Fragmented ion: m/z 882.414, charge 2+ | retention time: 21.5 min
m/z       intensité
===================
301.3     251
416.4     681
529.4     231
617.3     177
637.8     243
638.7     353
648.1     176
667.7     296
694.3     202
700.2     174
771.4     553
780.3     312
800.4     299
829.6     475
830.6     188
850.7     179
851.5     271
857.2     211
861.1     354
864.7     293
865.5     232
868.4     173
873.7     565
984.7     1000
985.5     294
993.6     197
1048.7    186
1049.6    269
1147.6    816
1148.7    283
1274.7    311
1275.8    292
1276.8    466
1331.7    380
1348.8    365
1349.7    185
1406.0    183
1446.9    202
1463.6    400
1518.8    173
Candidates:
- GSSQQEYVNNQLN[+0.9840]GPK, probability 0.90
Calculated mass: 1762.8122 Da
Intensity explained: 62%
Bonds covered: 7 of 15
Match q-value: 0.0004
Identified fragments: 301.3 y3, 416.4 y4, 529.4 y5, 617.3 b6, 638.7 y11^2, 771.4 y7, 780.3 b7, 851.5 a8, 868.4 y8-NH3, 873.7 parent-H2O^2, 984.7 y9, 985.5 y9 isotope, 993.6 b9, 1147.6 y10, 1148.7 y10 isotope, 1276.8 y11, 1331.7 b12-NH3, 1348.8 b12, 1349.7 b12 isotope, 1463.6 b13

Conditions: Organism(s): Eubacterium limosum. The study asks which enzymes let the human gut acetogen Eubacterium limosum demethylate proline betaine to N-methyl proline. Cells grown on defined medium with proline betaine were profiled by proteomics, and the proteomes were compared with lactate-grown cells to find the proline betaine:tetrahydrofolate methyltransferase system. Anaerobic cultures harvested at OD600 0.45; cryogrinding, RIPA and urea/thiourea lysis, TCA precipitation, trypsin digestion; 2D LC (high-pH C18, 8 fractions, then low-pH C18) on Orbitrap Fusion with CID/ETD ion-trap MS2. The sample: strain: ATCC 8486; material: cells; medium: defined medium with 50 mM proline betaine; treatment: growth substrate proline betaine. The enzyme used for digestion was trypsin. Data were collected on Orbitrap Fusion. Fragment m/z values are accurate only to about 0.5.